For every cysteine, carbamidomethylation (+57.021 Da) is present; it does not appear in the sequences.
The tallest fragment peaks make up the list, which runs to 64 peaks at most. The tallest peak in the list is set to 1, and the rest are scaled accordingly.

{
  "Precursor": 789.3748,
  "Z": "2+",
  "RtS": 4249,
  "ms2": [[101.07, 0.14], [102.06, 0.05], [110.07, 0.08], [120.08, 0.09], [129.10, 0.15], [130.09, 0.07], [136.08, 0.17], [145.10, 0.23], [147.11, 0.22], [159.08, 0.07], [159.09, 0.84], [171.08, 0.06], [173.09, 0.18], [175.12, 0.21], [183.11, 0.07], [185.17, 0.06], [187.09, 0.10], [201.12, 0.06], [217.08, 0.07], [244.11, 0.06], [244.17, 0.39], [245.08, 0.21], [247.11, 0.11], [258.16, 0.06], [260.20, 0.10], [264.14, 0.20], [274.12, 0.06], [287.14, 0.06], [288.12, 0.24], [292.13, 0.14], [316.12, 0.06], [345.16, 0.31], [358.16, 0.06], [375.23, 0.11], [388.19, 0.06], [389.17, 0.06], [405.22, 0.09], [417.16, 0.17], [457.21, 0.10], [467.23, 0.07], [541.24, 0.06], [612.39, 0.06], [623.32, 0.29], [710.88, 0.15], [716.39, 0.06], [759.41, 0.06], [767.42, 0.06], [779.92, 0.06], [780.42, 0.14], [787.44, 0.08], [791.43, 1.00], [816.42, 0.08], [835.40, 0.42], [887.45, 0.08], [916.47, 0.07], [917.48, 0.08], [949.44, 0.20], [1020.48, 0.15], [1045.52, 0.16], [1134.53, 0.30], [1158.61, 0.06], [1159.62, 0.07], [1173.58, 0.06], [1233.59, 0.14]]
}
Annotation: y1+ = 175.12, y3+ = 467.23, y5+ = 623.32, y7+ = 835.40, y8+ = 949.44, y9+ = 1020.48, y10+ = 1134.53, y11+ = 1233.59, b2+ = 159.08, b3+ = 345.16, y2-NH3+ = 287.14, b5-NH3+ = 541.24, imm. E = 102.06, imm. Y = 136.08, imm. W = 159.09
Best match: TGWVNANPDGVYER 99%
Modifications: none; Calculated mass: 1576.7270 Da; Mass error: +5.1 ppm; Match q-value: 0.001; Protein match: Ferroxidase (FET34, A0A1D8PPC9); Protein positions: 30-43; Species: Candida albicans; Neutral mass: 1576.735 Da

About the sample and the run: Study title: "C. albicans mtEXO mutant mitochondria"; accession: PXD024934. The sample was taken from Candida albicans. Protease for the digest: trypsin. Measured on LTQ Orbitrap Elite (HCD).